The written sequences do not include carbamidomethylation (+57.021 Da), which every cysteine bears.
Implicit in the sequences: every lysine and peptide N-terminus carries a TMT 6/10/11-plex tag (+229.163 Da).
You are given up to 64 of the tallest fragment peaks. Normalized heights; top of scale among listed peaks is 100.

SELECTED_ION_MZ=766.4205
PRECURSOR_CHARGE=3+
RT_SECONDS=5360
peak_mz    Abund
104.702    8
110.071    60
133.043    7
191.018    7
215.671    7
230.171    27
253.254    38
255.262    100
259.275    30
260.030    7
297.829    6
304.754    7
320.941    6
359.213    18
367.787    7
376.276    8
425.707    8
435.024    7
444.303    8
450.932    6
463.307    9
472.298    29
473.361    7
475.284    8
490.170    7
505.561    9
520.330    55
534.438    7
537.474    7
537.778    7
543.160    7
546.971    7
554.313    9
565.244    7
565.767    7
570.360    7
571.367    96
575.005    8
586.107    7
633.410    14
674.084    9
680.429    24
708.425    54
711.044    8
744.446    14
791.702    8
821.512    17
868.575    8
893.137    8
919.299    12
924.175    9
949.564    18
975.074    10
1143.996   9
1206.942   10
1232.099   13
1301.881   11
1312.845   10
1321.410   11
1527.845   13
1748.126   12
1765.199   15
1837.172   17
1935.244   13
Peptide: EIVHIQAGQCGNQIGSK
Confidence in the match: confident
Calculated monoisotopic mass: 2296.2363 Da
Bond coverage: 10 of 16
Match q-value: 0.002
Neutral mass: 2296.240 Da
Ions assigned: b3 = 571.367; imm H = 110.071; y3 = 520.330; b4 = 708.425; b2 = 472.298; cleaved tag = 230.171; a4 = 680.429; b1 = 359.213; b6 = 949.564; b5 = 821.512; y4 = 633.410; y5-NH3 = 744.446; y2 = 463.307; y1 = 376.276; a2 = 444.303; b6 2+ = 475.284; y8-H2O 2+ = 537.778; imm C(cam) = 133.043

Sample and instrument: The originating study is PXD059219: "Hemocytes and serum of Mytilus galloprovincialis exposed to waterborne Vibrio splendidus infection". organism=Mytilus galloprovincialis. Hemolymph pools centrifuged into hemocytes and serum; urea/thiourea/CHAPS lysis, acetone precipitation, TCEP/IAA, trypsin digestion; TMT-10plex labelling (5 control, 5 infected), high-pH reversed-phase fractionation into 8 fractions; nanoLC-MS/MS on LTQ-Orbitrap Elite. Protein cleavage by trypsin. Instrument | LTQ Orbitrap Elite.